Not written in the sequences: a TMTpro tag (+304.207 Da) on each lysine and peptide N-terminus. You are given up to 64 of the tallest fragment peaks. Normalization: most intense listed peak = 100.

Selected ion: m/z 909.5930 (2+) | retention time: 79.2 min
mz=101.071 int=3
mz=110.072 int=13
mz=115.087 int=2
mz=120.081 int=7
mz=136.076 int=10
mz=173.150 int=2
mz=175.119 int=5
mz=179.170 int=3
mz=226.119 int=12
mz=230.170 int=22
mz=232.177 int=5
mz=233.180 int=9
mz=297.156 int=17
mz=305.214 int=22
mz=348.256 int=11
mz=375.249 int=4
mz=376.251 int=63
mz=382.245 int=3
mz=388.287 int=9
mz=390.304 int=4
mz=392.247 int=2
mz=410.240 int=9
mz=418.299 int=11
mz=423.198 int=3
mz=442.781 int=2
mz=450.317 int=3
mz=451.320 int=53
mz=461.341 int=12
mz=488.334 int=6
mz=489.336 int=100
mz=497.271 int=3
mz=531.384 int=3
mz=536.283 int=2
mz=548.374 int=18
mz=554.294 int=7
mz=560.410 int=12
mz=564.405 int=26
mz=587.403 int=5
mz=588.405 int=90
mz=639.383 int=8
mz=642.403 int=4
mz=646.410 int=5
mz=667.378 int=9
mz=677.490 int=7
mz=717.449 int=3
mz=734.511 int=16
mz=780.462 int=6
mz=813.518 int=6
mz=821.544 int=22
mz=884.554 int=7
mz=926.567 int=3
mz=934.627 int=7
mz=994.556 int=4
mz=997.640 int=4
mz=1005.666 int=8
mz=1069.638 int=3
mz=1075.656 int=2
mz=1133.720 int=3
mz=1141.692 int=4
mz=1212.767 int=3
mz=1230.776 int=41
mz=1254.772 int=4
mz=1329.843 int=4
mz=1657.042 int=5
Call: AIVPQALSGIIK (0.99)
Elemental formula: C72[13C]14H150N16[15N]4O21 | Bond coverage: 11 of 11 | Protein's organism: Mus musculus
Explained peaks:
m/z 101.07: immonium Q
m/z 226.12: int(PQ)
m/z 297.16: int(PQA)
m/z 305.21: whole tag
m/z 348.26: a1
m/z 376.25: b1
m/z 410.24: int(PQAL)
m/z 451.32: y1
m/z 461.34: a2
m/z 489.34: b2
m/z 497.27: int(PQALS)
m/z 554.29: int(PQALSG)
m/z 560.41: a3
m/z 564.41: y2
m/z 588.41: b3
m/z 677.49: y3
m/z 734.51: y4
m/z 813.52: b5
m/z 821.54: y5
m/z 884.55: b6
m/z 934.63: y6
m/z 997.64: b7
m/z 1005.67: y7
m/z 1133.72: y8
m/z 1141.69: b9
m/z 1212.77: y9-H2O
m/z 1230.78: y9
m/z 1254.77: b10
m/z 1329.84: y10

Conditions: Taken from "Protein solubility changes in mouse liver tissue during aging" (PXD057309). The material is from Mus musculus. The sample: run type: fraction series; material: liver; fraction: 15. The peptides result from digestion with trypsin. Fragment spectra were generated by HCD and measured on Orbitrap Exploris 480.